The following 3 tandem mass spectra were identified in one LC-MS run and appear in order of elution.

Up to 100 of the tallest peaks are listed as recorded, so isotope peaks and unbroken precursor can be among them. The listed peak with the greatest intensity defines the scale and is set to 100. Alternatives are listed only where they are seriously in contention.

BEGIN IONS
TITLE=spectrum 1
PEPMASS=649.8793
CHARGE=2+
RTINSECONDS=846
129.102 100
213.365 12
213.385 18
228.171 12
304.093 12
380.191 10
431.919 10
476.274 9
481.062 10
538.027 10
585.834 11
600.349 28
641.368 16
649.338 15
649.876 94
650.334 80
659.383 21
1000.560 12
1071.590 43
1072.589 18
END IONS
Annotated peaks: y5 659.383; y8 1000.560; y9 1071.590; y10++ 600.349; b2 228.171; y1-H2O 129.102; precursor-NH3++ 641.368; y9 isotope 1072.589
Assignment: VKANNIELNRK
How sure: high
Calculated mass: 1297.7466 Da

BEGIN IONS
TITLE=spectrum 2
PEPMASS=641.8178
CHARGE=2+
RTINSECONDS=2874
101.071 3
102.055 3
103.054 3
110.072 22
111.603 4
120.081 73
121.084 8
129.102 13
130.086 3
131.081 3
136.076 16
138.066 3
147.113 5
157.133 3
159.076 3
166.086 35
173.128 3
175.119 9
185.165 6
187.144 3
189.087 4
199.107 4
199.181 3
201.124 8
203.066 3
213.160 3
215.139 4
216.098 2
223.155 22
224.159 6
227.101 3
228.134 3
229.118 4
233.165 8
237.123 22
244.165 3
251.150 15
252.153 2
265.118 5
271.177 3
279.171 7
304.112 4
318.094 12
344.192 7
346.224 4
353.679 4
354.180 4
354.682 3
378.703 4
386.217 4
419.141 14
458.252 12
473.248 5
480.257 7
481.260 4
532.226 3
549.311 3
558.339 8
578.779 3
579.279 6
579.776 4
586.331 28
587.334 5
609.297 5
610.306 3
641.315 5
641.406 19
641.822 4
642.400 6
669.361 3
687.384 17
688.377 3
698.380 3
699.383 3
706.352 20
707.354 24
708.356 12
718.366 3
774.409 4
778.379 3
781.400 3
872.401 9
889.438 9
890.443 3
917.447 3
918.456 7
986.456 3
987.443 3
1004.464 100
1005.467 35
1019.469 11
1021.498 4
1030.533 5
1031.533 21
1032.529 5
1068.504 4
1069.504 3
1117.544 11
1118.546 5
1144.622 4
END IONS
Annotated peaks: y1 166.086; y2 279.171; b3 386.217; b4 473.248; b5 586.331; b6 687.384; b6++ 344.192; b7 774.409; b8 889.438; b9 1004.464; b10 1117.544; b6-H2O 669.361; b7-H2O++ 378.703; b8-NH3 872.401; b9-H2O 986.456; b9-NH3 987.443; a5 558.339; precursor++ 641.822; int. SI-CO 173.128; int. IT-CO 187.144; int. TS 189.087; int. SI 201.124; int. SD 203.066; int. IT 215.139; int. QS 216.098; int. DL 229.118; int. TSD 304.112; int. SDD 318.094; int. TSDD 419.141; Imm-Q 101.071; Imm-F 120.081; Imm-F isotope 121.084; b5 isotope 587.334; b8 isotope 890.443; b9 isotope 1005.467; b10 isotope 1118.546
Assignment: RTQSITSDDLF
How sure: very high
Calculated mass: 1281.6201 Da

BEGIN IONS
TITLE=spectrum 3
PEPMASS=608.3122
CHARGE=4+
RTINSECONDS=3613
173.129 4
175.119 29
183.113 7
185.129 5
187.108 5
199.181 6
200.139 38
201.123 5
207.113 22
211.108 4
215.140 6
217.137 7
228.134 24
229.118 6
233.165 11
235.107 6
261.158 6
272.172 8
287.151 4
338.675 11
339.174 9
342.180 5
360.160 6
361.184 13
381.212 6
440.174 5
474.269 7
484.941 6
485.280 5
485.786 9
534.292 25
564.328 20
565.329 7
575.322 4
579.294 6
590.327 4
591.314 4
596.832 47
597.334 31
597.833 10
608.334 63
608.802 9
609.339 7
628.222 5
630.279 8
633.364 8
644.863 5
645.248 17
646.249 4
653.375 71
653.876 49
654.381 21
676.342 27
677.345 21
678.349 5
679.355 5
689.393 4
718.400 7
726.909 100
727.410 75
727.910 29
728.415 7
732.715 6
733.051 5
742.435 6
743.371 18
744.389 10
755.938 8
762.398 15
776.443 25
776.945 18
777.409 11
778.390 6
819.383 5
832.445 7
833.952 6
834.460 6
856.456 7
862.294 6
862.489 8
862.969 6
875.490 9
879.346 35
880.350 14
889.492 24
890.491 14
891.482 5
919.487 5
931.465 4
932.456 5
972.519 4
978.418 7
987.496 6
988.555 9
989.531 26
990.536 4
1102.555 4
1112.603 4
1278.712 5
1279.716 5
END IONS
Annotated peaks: y1 175.119; y4 564.328; y5 679.355; y7 889.492; y9++ 596.832; y10++ 653.375; y11++ 726.909; y11+++ 484.941; y12++ 776.443; y13++ 833.952; y14+++ 575.322; y15++ 919.487; y18+++ 732.715; b2 235.107; b8 879.346; b8++ 440.174; b9 978.418; y10-NH3++ 644.863; y11-NH3++ 718.400; a2 207.113; int. LD-CO 201.123; int. LD 229.118; int. FL-CO 233.165; int. FL 261.158; y11+++ isotope 485.280; y4 isotope 565.329; y9++ isotope 597.334; y9++ 2nd isotope 597.833; y10++ isotope 653.876; y10++ 2nd isotope 654.381; y11++ isotope 727.410; y11++ 2nd isotope 727.910; y11++ 3rd isotope 728.415; y18+++ isotope 733.051; y12++ isotope 776.945; y13++ isotope 834.460; b8 isotope 880.350; y7 isotope 890.491
Assignment: AYKDDNGDVFLFRPLDNFKR
How sure: very high
Calculated mass: 2429.2128 Da

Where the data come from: The sample was prepared from Maribacter sp. MAR_2009_72. The study asks how particle-associated Maribacter strains degrade laminarin without a canonical polysaccharide utilization locus. Maribacter sp. MAR_2009_72 was grown on limiting casamino acids alone or with added laminarin, glucose or galactose, in triplicate cultures, and whole-cell proteomes were compared. Sample conditions: strain: MAR_2009_72 (DSM 29384); material: cells; medium: HaHa_100V with 0.3 g/L casamino acids; treatment: galactose; dose: 2 g/L; time: harvest at OD600 0.25. The peptides result from digestion with trypsin. Precursors were fragmented using HCD; instrument: Q Exactive HF.